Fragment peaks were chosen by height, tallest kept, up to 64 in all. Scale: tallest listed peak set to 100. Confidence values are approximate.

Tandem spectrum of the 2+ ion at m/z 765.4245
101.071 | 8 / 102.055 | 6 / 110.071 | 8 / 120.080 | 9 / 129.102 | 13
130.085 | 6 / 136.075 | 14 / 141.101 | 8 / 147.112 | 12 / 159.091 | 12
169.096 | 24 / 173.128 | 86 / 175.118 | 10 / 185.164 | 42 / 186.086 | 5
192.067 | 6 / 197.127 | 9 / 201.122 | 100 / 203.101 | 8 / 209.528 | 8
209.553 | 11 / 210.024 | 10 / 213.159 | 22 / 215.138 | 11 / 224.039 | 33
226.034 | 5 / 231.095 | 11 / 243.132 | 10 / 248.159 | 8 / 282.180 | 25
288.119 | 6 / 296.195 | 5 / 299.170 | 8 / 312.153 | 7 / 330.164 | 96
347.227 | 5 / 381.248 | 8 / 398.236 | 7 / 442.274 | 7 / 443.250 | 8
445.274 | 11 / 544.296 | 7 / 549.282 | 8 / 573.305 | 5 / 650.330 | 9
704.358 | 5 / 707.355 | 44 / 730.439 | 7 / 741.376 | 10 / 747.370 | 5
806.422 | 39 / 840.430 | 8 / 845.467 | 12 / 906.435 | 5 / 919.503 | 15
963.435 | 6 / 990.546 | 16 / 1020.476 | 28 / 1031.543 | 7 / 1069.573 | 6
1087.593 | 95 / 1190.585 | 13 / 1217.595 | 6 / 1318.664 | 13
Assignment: SLELPAIVGTSDVTK
Confidence: 0.99
Other candidates: nothing close
PTMs: none
Chemical formula: C67H116N16O24
Precursor error: -0.3 ppm
Cleavages seen: 12 of 14
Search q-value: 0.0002
Neutral mass: 1528.834 Da
Order not fixed by the main ion series: S1-L2, S11-D12
Interpreted peaks: Imm-E = 102.055 | y1-H2O = 129.102 | y1-NH3 = 130.085 | PA-CO internal = 141.101 | y1 = 147.112 | PA internal = 169.096 | a2 = 173.128 | IV-CO internal = 185.164 | b2 = 201.122 | IV internal = 213.159 | LE-CO internal = 215.138 | LE internal = 243.132 | y2 = 248.159 | LPA internal = 282.180 | b3-H2O = 312.153 | b3 = 330.164 | y3 = 347.227 | PAIV internal = 381.248 | b4 = 443.250 | y11^2+ = 544.296 | y5 = 549.282 | y6 = 650.330 | y7 = 707.355 | y8 = 806.422 | y9 = 919.503 | y10 = 990.546 | y11-H2O = 1069.573 | y11 = 1087.593

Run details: Protease used: trypsin. Instrument for these spectra: Q Exactive HF.